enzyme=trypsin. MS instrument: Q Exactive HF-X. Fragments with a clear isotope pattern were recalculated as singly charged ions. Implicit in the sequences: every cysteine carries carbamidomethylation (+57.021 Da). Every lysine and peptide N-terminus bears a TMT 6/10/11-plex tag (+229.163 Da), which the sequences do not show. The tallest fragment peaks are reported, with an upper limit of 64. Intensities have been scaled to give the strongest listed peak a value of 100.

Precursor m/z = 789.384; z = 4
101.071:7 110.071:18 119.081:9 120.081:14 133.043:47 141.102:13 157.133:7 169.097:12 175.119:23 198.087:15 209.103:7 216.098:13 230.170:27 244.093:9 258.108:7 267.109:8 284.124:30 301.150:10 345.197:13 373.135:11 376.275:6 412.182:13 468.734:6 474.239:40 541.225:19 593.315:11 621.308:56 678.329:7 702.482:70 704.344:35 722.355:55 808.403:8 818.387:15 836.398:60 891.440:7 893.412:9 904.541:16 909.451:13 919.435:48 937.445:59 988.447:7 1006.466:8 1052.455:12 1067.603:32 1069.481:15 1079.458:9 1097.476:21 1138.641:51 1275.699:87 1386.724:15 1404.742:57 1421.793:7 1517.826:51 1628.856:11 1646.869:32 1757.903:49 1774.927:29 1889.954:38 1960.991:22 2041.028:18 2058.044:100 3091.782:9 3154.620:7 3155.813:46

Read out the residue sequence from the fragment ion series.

The precursor at m/z 789.384, charge 4+, has a neutral mass of 3153.507 Da.

The y ions, taken from the C-terminus, build up from water plus a proton (19.018):
y1 175.119: +156.101 = R
y(n) 702.482: +527.363 = residues not identified by this step
y(n) 904.541: +202.059 = maybe A + M, or D + S; order not shown
y(n) 1067.603: +163.062 = Y
y(n) 1138.641: +71.038 = A
y(n) 1275.699: +137.058 = H
y(n) 1404.742: +129.043 = E
y(n) 1517.826: +113.084 = L/I
y(n) 1646.869: +129.043 = E
y(n) 1774.927: +128.058 = Q
y(n) 1889.954: +115.027 = D
y(n) 1960.991: +71.037 = A
y(n) 2058.044: +97.053 = P
Remainder from the last y ion to MH+: 1096.47 = residues not identified by this step

The b ladder begins at 1.007 (a proton) and is read from the N-terminus:
b1 345.197: +344.190 = D with the terminal +229.16
b2 474.239: +129.042 = E
b3 621.308: +147.069 = F
b4 722.355: +101.047 = T
b5 836.398: +114.043 = N
b6 937.445: +101.047 = T
b7 1097.476: +160.031 = C(+57.02)

Together the steps give DEFTNTCPADQELEHAY[202.059 Da][527.363 Da]R, with each open stretch written as its mass. Any L could be I.

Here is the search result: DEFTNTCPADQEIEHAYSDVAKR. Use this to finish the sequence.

202.059 Da is SD, whose residues add up to 202.059.
527.363 Da is VAK(+229.16), whose residues add up to 527.363.
Its calculated mass is 3153.508 Da, and the precursor gives 3153.507.

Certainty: secure
Peak labels:
175.119,y1
702.482,y4
904.541,y6
1067.603,y7
1138.641,y8
1275.699,y9
1404.742,y10
1517.826,y11
1646.869,y12
1774.927,y13
1889.954,y14
1960.991,y15
2058.044,y16
345.197,b1
474.239,b2
621.308,b3
722.355,b4
836.398,b5
937.445,b6
1097.476,b7
1386.724,y10-H2O
1628.856,y12-H2O
1757.903,y13-NH3
2041.028,y16-NH3
704.344,b4-H2O
818.387,b5-H2O
919.435,b6-H2O
1079.458,b7-H2O
593.315,a3
808.403,a5
909.451,a6
1069.481,a7
141.102,internal PA-CO
169.097,internal PA
198.087,internal TN-H2O
209.103,internal HA
216.098,internal TN
244.093,internal DQ
258.108,internal QE
267.109,internal EH
284.124,internal PAD
373.135,internal DQE
412.182,internal PADQ
541.225,internal PADQE
101.071,imm(Q)
110.071,imm(H)
120.081,imm(F)
133.043,imm(C(cam))
230.170,tag ion